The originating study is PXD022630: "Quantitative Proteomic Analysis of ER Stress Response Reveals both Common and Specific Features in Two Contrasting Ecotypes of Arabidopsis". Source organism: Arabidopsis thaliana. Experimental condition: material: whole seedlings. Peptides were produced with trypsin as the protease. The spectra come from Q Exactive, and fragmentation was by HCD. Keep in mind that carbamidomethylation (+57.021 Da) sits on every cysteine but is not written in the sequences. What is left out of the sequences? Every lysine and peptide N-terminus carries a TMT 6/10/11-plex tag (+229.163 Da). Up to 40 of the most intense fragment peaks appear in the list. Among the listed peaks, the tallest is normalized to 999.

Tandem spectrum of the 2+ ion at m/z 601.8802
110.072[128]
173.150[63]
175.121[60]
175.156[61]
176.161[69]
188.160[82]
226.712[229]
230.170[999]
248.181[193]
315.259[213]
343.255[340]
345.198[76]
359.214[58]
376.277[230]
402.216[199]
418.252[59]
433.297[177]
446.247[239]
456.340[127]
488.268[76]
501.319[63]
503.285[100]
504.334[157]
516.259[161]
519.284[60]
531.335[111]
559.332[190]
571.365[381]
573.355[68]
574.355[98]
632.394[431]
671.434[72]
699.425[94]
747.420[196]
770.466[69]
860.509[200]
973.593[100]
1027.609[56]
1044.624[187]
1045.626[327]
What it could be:
1. LIDGAAGK, probability 90%
Mods: only the fixed ones; Chemical formula: C48[13C]8H97N11[15N]2O15; Bond coverage: 6 of 7; Observed mass: 1201.746 Da
Peaks accounted for:
- cleaved tag, 230.170
- y5+, 632.394
- b3+, 571.365
- b1+, 343.255
- y1+, 376.277
- a1+, 315.259
- y7+, 860.509
- y6+, 747.420
- y2+, 433.297
- y3+, 504.334
- b2+, 456.340
- b5+, 699.425
- a5+, 671.434
- b6+, 770.466